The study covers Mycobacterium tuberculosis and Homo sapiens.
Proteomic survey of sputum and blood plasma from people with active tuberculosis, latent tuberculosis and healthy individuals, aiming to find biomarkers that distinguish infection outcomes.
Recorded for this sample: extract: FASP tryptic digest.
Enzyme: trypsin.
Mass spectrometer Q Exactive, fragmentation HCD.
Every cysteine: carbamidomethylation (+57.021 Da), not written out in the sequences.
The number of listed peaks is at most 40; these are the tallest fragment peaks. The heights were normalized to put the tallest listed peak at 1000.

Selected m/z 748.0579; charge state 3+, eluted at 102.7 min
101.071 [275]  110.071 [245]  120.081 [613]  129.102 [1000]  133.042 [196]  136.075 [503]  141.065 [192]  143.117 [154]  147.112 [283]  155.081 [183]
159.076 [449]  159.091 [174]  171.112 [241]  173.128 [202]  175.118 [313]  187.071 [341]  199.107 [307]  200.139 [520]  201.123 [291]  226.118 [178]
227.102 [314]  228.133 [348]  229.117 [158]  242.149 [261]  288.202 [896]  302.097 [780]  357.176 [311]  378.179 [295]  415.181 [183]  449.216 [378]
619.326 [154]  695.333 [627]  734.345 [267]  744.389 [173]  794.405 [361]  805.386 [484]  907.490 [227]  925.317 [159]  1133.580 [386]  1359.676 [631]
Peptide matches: {"N[Deamidated]ADLQVLKPEPELVYEDLR": "very likely"}
Modifications: deamidation on N1
Elemental formula: C100H160N24O34
Share of listed intensity explained: 62%
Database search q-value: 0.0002
Protein match: Polymeric immunoglobulin receptor (PIGR, P01833)
Position in protein: 232-250
Residues whose order the peaks leave open: N1-A2, Q5-L7, P9-E10, P11-E12, Y15-D17
Peak labels: imm Q 101.071; imm Y 136.075; a2 159.076; y1 175.118; b2 187.071; int PE-CO 199.107; int QV-CO 200.139; int DL-CO 201.123; int PE 227.102; int QV 228.133; int DL 229.117; int LQ 242.149; y2 288.202; b3 302.097; int DLQ 357.176; b4 415.181; y5 695.333; y12²⁺ 744.389; y6 794.405; y7 907.490; y9 1133.580; y11 1359.676